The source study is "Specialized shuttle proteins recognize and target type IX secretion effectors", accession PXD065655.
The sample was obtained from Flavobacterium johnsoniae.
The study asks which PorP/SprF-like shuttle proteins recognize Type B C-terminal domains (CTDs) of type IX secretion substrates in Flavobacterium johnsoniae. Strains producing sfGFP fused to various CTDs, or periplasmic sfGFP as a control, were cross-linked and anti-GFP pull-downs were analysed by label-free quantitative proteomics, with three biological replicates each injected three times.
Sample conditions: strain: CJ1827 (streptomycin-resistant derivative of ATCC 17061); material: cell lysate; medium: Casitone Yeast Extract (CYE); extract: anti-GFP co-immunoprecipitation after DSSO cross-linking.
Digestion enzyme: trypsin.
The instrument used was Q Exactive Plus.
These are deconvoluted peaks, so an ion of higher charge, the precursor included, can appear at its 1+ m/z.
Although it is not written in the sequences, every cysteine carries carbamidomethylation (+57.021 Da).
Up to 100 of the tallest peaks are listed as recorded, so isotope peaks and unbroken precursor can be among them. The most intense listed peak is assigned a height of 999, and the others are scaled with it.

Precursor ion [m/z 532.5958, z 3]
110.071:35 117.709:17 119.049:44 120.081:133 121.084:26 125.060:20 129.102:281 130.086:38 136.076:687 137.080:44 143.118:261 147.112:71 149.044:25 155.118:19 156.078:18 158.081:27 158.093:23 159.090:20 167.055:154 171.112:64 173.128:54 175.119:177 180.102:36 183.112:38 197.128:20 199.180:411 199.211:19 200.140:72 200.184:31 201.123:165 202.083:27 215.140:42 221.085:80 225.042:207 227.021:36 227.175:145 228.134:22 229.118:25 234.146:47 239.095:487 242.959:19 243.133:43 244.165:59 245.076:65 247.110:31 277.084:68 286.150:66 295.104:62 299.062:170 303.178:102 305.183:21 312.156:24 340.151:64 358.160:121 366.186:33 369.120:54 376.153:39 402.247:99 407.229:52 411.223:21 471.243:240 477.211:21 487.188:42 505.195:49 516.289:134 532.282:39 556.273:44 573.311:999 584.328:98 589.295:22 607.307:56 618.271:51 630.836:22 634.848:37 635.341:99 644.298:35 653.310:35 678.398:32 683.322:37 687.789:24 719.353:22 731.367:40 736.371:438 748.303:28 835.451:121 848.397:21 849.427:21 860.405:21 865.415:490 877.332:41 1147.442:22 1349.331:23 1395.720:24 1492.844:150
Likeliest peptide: IIEDIM(ox)EYGNVQR (99%)
Mods: oxidation on M6
Share of listed intensity explained: 57%
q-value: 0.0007
Observed mass: 1594.766 Da
Residues whose order the peaks leave open: E3-D4
Marked peaks: {"175.119": "y1+", "303.178": "y2+", "402.247": "y3+", "516.289": "y4+", "573.311": "y5+", "736.371": "y6+", "865.415": "y7+", "227.175": "b2+", "471.243": "b4+", "584.328": "b5+", "731.367": "b6+", "860.405": "b7+", "158.093": "y1-NH3+", "286.150": "y2-NH3+", "719.353": "y6-NH3+", "848.397": "y7-NH3+", "199.180": "a2+", "200.140": "int(VQ-CO)", "201.123": "int(DI-CO)", "215.140": "int(IE-CO)", "228.134": "int(VQ)", "229.118": "int(DI)", "243.133": "int(IE)", "245.076": "int(ED)", "277.084": "int(M(ox)E)", "340.151": "int(IED-H2O)", "358.160": "int(IED)", "376.153": "int(DIM(ox))", "505.195": "int(EDIM(ox))", "136.076": "immonium Y", "137.080": "immonium Y M+1", "200.184": "a2+ M+1"}